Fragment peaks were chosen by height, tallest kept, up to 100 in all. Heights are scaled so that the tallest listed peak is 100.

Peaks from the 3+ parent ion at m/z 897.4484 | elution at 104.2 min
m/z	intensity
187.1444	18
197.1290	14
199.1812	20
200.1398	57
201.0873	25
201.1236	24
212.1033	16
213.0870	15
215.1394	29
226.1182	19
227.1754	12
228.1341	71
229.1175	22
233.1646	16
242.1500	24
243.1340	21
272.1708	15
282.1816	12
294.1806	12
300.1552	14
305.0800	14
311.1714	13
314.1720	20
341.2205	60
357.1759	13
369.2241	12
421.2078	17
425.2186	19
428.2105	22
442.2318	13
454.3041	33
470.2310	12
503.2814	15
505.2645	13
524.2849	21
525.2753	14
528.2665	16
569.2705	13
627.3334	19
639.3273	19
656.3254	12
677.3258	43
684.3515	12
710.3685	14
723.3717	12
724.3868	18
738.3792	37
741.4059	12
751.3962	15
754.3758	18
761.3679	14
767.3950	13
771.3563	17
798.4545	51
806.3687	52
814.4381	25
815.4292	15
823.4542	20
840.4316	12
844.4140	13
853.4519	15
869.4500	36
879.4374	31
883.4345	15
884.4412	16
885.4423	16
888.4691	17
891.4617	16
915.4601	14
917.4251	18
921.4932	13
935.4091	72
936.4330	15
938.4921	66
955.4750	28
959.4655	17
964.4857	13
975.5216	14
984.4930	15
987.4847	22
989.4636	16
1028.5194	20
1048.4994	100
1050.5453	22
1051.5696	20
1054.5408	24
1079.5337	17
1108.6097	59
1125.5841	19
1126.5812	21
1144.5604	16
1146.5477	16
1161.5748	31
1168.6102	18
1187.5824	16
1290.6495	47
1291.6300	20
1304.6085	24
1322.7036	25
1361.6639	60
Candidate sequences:
* NILIMAGDEASTIAEIIEEC[+71.0371]GGLEK 0.90
Modifications: propionamide on C20
Calculated mass: 2689.3190 Da
Error: +1.6 ppm
Bonds covered: 13 of 24
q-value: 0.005
Protein: Importin subunit alpha-4 (KPNA3, O00505)
Precursor neutral mass: 2689.323 Da
Assigned peaks: 503.2814 y_5, 677.3258 y_6, 806.3687 y_7, 935.4091 y_8, 1048.4994 y_9, 1161.5748 y_10, 1290.6495 y_11, 1361.6639 y_12, 989.4636 y_18^2, 228.1341 b_2, 341.2205 b_3, 454.3041 b_4, 1028.5194 b_10, 1144.5604 y_10-17, 200.1398 a_2, 300.1552 internal GLE, 314.1720 internal IAE, 357.1759 internal GGLE

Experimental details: Organism: Homo sapiens. The study examines how H3.3K27M oncohistones drive CREB5/ID1 expression to sustain stem-like states in diffuse intrinsic pontine glioma (DIPG) cells, and how CREB5 works with the chromatin remodeler BRG1. This dataset is an anti-Flag immunoprecipitation mass spectrometry experiment in DIPG cells, comparing a Flag-tagged bait with an empty vector control. The sample: material: cells; extract: anti-Flag immunoprecipitation. Enzymatic digestion was performed using trypsin. Tandem mass spectra were obtained on Q Exactive HF by means of HCD fragmentation.